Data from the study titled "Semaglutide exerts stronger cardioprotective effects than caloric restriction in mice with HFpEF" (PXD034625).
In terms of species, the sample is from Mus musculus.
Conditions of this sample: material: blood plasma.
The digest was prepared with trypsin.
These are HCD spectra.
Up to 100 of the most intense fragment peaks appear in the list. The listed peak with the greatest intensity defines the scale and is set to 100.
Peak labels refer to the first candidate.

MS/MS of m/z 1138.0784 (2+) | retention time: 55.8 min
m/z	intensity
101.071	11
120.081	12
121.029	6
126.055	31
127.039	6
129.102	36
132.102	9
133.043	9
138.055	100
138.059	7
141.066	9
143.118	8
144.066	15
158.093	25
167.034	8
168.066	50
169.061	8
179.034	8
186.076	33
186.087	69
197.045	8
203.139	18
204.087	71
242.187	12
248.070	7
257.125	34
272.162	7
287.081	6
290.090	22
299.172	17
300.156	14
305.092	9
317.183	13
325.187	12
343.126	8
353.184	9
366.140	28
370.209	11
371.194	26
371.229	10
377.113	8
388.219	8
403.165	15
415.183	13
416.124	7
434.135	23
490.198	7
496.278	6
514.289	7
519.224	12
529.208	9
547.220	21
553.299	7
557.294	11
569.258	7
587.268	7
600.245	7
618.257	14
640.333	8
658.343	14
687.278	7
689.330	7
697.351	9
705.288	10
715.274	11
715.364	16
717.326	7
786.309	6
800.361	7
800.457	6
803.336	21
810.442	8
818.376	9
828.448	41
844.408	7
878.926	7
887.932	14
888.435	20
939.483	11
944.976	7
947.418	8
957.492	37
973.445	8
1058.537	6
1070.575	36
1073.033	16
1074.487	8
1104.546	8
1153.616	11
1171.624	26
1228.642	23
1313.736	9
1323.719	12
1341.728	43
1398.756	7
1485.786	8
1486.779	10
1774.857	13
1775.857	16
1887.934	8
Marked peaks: 132.102: y1+; 133.043: imm. C(cam); 203.139: y2+; 242.187: b2+; 257.125: ANA internal; 272.162: TGI internal; 287.081: GSC[Carbamidomethyl]-H2O internal; 299.172: y3-H2O+; 300.156: y3-NH3+; 305.092: GSC[Carbamidomethyl] internal; 317.183: y3+; 370.209: y4-H2O+; 371.194: y4-NH3+; 371.229: b3+; 377.113: SC[Carbamidomethyl]E internal; 388.219: y4+; 403.165: C[Carbamidomethyl]EI internal; 434.135: GSC[Carbamidomethyl]E internal; 490.198: SC[Carbamidomethyl]EI internal; 557.294: b5+; 640.333: b6-H2O+; 658.343: b6+; 697.351: b7-H2O+; 715.364: b7+; 800.457: a8+; 810.442: b8-H2O+; 828.448: b8+; 878.926: b17-H2O++; 887.932: b17++; 888.435: b17++ iso1; 939.483: b9-H2O+; 957.492: b9+; 1070.575: b10+; 1073.033: y21-NH3++; 1104.546: y11+; 1153.616: b11-H2O+; 1171.624: b11+; 1228.642: b12+; 1313.736: a13+; 1323.719: b13-H2O+; 1341.728: b13+; 1398.756: b14+; 1485.786: b15+; 1486.779: b15+ iso1; 1774.857: b17+; 1775.857: b17+ iso1; 1887.934: b18+
Suggested sequence: IKEEGTGIELTGIGSC[Carbamidomethyl]EIANAL 99%
Calculated mass: 2274.1413 Da
Precursor error: +0.4 ppm
Peptide ends: one end was not made by the enzyme
Stretches of unproven order: I1-K2, E4-G5, C16-E17